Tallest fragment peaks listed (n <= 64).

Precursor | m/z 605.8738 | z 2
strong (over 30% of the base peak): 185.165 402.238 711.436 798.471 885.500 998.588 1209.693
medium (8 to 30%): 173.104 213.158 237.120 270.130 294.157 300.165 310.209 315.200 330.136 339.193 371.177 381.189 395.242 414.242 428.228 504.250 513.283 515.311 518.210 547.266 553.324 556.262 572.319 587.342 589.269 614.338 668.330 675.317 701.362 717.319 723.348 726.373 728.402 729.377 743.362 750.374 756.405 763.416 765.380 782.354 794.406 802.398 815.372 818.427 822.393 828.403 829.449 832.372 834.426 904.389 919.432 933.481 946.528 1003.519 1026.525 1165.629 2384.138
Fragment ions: 185.165 -> a2, 213.158 -> b2, 310.209 -> PVI internal, 315.200 -> y3, 402.238 -> y4, 515.311 -> y5, 711.436 -> y7, 798.471 -> y8, 885.500 -> y9, 998.588 -> y10
Candidate sequences: {"VILSSPVISPAK": "99%"}
Mods: none
Formula: C56H99N13O16
Calculated monoisotopic mass: 1209.7333 Da
Bond coverage: 7 of 11
Neutral mass: 1209.733 Da
Order not shown by the fragments: V1-I2, P6-V7, P10-K12

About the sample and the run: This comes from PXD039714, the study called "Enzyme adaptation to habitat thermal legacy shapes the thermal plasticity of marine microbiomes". The sample: organism: marine sediment microbial community; material: marine sediment proteome. Protein digestion was performed with trypsin. Instrument | TripleTOF 5600.